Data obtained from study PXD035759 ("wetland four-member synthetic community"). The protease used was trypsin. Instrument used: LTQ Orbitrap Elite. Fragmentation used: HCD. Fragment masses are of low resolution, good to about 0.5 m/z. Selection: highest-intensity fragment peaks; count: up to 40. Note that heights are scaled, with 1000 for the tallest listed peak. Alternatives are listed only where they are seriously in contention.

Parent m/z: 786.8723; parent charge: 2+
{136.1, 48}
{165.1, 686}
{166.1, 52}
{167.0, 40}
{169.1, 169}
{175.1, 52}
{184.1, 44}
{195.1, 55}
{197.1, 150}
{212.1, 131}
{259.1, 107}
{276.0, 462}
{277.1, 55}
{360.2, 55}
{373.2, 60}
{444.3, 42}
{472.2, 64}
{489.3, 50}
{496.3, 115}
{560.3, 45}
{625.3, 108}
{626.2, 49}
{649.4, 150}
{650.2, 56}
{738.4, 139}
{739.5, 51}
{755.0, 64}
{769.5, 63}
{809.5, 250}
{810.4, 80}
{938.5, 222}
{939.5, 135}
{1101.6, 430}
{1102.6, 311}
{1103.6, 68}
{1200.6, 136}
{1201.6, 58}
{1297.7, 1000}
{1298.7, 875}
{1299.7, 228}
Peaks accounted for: y11 1297.7, y11 isotope 1298.7, b2 276.0, y9 1101.6, y9 isotope 1102.6, y7 809.5, y8 938.5, y11^2+ 649.4, y6 738.4, y10 1200.6, y8 isotope 939.5, y4 496.3, y5 625.3, b2-17 259.1, y7 isotope 810.4, b4 472.2, b3 373.2, y10 isotope 1201.6, y1 175.1, y6 isotope 739.5, y5 isotope 626.2, immonium Y 136.1, a4 444.3
Top candidate: M[+15.9949]QPVYEAIESYAR
Probability correct: 99%
Molecular formula: C69H105N17O23S | Calculated monoisotopic mass: 1571.7290 Da | Precursor error: +0.7 ppm | Cleavages seen: 9 of 12 | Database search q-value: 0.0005 | Source protein: Transcription activator effector binding (Ccel_3263, B8I0Z6) | Position in protein: 99-111 | Neutral mass: 1571.730 Da | Order not fixed by the main ion series: M1-Q2, S10-A12